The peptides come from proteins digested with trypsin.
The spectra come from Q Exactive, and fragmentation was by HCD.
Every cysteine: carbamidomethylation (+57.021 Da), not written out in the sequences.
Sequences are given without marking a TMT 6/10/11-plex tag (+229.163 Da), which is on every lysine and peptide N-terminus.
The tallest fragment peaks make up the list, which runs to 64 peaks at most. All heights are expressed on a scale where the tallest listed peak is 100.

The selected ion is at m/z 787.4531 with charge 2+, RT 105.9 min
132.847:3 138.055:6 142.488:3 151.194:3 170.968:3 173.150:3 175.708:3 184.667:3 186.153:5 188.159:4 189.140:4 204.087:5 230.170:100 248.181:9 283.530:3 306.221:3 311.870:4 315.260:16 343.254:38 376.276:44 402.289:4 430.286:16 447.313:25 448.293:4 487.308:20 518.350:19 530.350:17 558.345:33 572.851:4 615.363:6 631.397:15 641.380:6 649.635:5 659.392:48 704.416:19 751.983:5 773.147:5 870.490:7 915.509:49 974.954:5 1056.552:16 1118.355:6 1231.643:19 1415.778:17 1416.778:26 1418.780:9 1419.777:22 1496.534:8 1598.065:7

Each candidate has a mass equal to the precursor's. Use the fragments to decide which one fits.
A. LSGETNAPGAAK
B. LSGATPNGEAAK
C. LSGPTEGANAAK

It's B: LSGATPNGEAAK. Match counts for b and y ions: 8 for A, 13 for B and 8 for C.

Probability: 0.99
Fragment annotation: y1 (376.276), y2 (447.313), y3 (518.350), y5 (704.416), y7 (915.509), y11 (1231.643), b1 (343.254), b2 (430.286), b3 (487.308), b4 (558.345), b5 (659.392), b7 (870.490), b9 (1056.552), b5-H2O (641.380), a1 (315.260), a2 (402.289), a4 (530.350), a5 (631.397), whole tag (230.170)